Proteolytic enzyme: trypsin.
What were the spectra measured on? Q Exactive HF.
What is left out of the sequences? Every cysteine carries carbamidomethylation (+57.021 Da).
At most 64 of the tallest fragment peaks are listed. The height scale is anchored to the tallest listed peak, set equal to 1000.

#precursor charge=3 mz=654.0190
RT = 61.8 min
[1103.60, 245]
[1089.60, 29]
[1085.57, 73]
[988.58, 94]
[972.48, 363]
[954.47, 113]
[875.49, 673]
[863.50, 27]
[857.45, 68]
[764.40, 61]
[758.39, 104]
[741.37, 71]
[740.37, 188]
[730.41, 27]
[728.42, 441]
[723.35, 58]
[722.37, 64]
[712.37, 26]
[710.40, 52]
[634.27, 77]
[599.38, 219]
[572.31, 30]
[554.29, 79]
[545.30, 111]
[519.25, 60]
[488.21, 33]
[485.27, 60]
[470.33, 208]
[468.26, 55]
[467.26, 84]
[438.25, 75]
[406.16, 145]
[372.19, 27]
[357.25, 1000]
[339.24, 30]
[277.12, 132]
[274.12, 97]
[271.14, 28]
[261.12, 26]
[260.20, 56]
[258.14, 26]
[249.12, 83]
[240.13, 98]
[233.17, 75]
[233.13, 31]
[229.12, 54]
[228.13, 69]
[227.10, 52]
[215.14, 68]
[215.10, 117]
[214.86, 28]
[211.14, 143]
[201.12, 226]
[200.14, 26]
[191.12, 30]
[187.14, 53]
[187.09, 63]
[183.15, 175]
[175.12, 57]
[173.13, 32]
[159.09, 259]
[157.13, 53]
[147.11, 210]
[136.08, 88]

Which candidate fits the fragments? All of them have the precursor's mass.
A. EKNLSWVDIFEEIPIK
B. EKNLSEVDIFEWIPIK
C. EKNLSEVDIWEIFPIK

It's A: EKNLSWVDIFEEIPIK. Matched b and y ions per candidate: 18 for A, 8 for B and 7 for C.

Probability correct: 0.99
Marked peaks: y1 at 147.11; y2 at 260.20; y3 at 357.25; y4 at 470.33; y5 at 599.38; y6 at 728.42; y7 at 875.49; y7++ at 438.25; y8 at 988.58; y9 at 1103.60; b2 at 258.14; b3 at 372.19; b4 at 485.27; b5 at 572.31; b6 at 758.39; b7 at 857.45; b8 at 972.48; b9 at 1085.57; y3-H2O at 339.24; y6-H2O at 710.40; b2-H2O at 240.13; b4-H2O at 467.26; b5-H2O at 554.29; b6-H2O at 740.37; b8-H2O at 954.47; int. LS-CO at 173.13; int. IP-CO at 183.15; int. NL-CO at 200.14; int. LS at 201.12; int. IP at 211.14; int. VD at 215.10; int. NL at 228.13; int. DI at 229.12; int. FE-CO at 249.12; int. SW at 274.12; int. FE at 277.12; int. FEE at 406.16; int. SWVD at 488.21; int. IFEE at 519.25; immonium W at 159.09